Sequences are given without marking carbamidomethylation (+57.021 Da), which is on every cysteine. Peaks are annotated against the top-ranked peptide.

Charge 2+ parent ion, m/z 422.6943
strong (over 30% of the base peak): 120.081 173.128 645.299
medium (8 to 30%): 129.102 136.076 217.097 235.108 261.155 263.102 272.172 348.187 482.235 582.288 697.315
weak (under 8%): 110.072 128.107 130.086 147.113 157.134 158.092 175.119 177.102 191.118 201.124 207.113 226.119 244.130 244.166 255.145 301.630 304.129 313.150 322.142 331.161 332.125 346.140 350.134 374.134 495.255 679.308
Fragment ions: y1 +K 147.113, y2 +N 261.155, y3 +S 348.187, y4 +F 495.255, y5 +S 582.288, y6 +D 697.315, b2 +FD 263.102, b3 +S 350.134, y1-H2O 129.102, y1-NH3 130.086, y2-NH3 244.130, y3-NH3 331.161, y6-H2O 679.308, b3-H2O 332.125, a2 235.108, a3 322.142, immonium F 120.081
Leading candidate: FDSFSNK
Est. probability: 0.99
Precursor mass error: -2.6 ppm
Bond coverage: 6 of 6
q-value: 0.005
Precursor neutral mass: 843.374 Da
Residues the ladder does not order: none

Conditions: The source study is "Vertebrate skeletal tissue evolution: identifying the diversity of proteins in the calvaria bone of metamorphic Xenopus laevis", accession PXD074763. The sample analysed here came from Xenopus laevis. Conditions of this sample: material: calvaria bone (frontoparietal); time: stage NF60 (metamorphic tadpole). Proteins were cut into peptides with trypsin. Measured on Q Exactive HF-X. Peaks come from MaxQuant's processed lists, in which most multiply charged fragments are given as 1+.